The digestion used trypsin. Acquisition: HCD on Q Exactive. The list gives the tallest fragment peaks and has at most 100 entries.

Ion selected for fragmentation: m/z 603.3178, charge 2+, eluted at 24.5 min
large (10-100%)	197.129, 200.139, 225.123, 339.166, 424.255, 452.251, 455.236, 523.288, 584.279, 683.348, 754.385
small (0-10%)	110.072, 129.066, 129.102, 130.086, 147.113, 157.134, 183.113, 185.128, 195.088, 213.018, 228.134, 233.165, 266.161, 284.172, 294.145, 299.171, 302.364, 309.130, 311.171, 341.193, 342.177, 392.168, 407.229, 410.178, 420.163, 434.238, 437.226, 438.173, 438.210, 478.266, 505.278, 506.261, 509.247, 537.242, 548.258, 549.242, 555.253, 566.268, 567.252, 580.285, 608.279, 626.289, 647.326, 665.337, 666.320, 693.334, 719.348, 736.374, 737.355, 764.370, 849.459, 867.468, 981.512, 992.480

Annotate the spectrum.
y1 +K = 147.113, y2 +H = 284.172, y3 +G = 341.193, y4 +N = 455.236, y5 +E = 584.279, y6 +V = 683.348, y6++ = 342.177, y7 +A = 754.385, y8 +L = 867.468, y8++ = 434.238, y9 +N = 981.512, b2 +(-17.03)-QI = 225.123, b3 +N = 339.166, b4 +L = 452.251, b5 +A = 523.288, y1-H2O = 129.102, y1-NH3 = 130.086, y2-H2O = 266.161, y4-H2O = 437.226, y4-NH3 = 438.210, y5-H2O = 566.268, y5-NH3 = 567.252, y6-H2O = 665.337, y6-NH3 = 666.320, y7-H2O = 736.374, y7-NH3 = 737.355, y8-H2O = 849.459, b5-H2O = 505.278, b5-NH3 = 506.261, a2 = 197.129, a3 = 311.171, a4 = 424.255, int. LA-CO = 157.134, int. LA = 185.128, int. GH = 195.088, int. IN-CO = 200.139, int. IN = 228.134, int. NLA = 299.171, int. NGH = 309.130, int. ENGH = 438.173, H immonium = 110.072

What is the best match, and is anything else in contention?
(-17.03)-QINLAVENGHK
Match probability: 99%

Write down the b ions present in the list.
b2, b3, b4 and b5.

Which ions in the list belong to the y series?
y1, y2, y3, y4, y5, y6, y7, y8 and y9.

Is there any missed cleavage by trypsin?
There are none.